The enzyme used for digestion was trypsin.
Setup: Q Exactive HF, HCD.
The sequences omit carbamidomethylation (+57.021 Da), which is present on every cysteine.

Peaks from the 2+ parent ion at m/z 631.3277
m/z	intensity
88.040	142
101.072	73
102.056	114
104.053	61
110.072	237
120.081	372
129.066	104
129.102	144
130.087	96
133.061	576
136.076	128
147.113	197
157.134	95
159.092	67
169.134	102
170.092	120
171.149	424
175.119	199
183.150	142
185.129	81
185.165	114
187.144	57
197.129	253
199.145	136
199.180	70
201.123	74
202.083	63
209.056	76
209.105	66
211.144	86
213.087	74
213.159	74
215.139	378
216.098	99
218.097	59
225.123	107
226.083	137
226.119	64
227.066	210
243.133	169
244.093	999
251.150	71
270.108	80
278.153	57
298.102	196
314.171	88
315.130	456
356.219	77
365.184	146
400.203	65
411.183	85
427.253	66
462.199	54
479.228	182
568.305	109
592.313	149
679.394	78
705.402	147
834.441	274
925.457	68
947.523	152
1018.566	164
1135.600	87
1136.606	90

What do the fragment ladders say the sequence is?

The neutral mass calculated from the precursor m/z 631.3277 and charge 2+ is 1260.641 Da.

With water plus a proton (19.018) as the starting point, the y ladder from the C-terminus reads:
y1 147.113: +128.095 = K
y2 278.153: +131.040 = M
y3 365.184: +87.031 = S
y4 479.228: +114.044 = N
y5 592.313: +113.085 = L/I
y6 705.402: +113.089 = L/I
y7 834.441: +129.039 = E
y8 947.523: +113.082 = L/I
y9 1018.566: +71.043 = A
From the final y ion to the whole peptide (MH+): 243.08 = a gap consistent with D + Q, or E + N, or G + W

b series (read from the N-terminus; start 1.007, a proton):
b2 244.093: +243.086 = a gap consistent with D + Q, or E + N, or G + W
b3 315.130: +71.037 = A

That gives [243.086]ALELLNSMK; these steps do not settle the rest. L stands for leucine or isoleucine, which have the same mass.

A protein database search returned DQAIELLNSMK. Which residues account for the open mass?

DQ accounts for the 243.086 gap (calc. 243.086).
Its calculated mass is 1260.638 Da, and the precursor gives 1260.641.

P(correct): 99%
Fragment assignments:
- 244.09: b2
- 315.13: b3
- 215.14: int IE-CO
- 834.44: y7
- 227.07: b2-NH3
- 147.11: y1
- 298.10: b3-NH3
- 479.23: y4
- 243.13: int IE
- 1018.57: y9
- 947.52: y8
- 592.31: y5
- 705.40: y6
- 365.18: y3
- 129.10: y1-H2O
- 88.04: a1
- 226.08: b2-H2O
- 102.06: imm(E)
- 225.12: int IE-H2O
- 216.10: a2
- 130.09: y1-NH3
- 157.13: int AI-CO
- 314.17: int AIE
- 411.18: b4-NH3
- 185.13: int AI
- 356.22: int IEL
- 101.07: imm(Q)
- 427.25: int AIEL
- 202.08: int NS
- 104.05: imm(M)
- 278.15: y2
- 462.20: y4-NH3